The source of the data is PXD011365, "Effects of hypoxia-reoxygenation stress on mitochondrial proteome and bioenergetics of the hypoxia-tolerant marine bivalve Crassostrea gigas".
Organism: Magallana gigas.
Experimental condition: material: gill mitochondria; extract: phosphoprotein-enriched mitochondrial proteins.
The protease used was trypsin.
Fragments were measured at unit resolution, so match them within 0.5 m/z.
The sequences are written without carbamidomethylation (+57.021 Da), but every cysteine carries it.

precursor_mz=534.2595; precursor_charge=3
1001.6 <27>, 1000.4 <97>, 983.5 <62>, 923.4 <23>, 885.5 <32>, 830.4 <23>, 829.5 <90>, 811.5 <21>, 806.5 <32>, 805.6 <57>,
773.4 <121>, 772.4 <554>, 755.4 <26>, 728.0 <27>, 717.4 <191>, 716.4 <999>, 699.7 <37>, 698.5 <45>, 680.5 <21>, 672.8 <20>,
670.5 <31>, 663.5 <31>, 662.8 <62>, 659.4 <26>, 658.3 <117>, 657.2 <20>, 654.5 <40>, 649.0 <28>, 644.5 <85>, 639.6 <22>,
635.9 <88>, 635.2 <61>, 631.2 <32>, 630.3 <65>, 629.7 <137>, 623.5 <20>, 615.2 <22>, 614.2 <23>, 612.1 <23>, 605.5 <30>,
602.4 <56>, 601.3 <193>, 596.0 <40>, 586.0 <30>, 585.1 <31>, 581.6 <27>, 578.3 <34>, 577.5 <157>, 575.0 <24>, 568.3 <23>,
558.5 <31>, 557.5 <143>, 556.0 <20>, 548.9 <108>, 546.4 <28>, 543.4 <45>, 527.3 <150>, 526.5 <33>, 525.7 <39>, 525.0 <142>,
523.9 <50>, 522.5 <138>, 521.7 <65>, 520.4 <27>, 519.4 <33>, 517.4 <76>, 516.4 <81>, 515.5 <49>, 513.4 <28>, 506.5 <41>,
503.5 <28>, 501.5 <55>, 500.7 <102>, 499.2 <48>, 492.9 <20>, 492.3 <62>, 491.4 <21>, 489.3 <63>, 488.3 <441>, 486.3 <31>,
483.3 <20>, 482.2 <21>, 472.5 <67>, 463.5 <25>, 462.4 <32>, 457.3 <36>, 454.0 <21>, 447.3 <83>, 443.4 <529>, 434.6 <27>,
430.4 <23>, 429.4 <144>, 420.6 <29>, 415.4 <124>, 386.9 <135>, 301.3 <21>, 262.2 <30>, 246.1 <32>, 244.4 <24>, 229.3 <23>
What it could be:
1. HFLEMNIDLPEDK: 0.99
Modified residues: none | Formula: C71H109N17O23S | Precursor mass error: -2.3 ppm | Bond coverage: 7 of 12
Annotated peaks: y2 262.2 | b6++ 386.9 | y7++ 415.4 | b7++ 443.4 | y4 488.3 | y4 iso1 489.3 | b8++ 500.7 | b4 527.3 | b9++ 557.5 | y5 601.3 | b5 658.3 | b5 iso1 659.4 | y6 716.4 | y6 iso1 717.4 | b6 772.4 | b6 iso1 773.4 | y7 829.5 | y7 iso1 830.4 | b7 885.5 | b8 1000.4 | b8 iso1 1001.6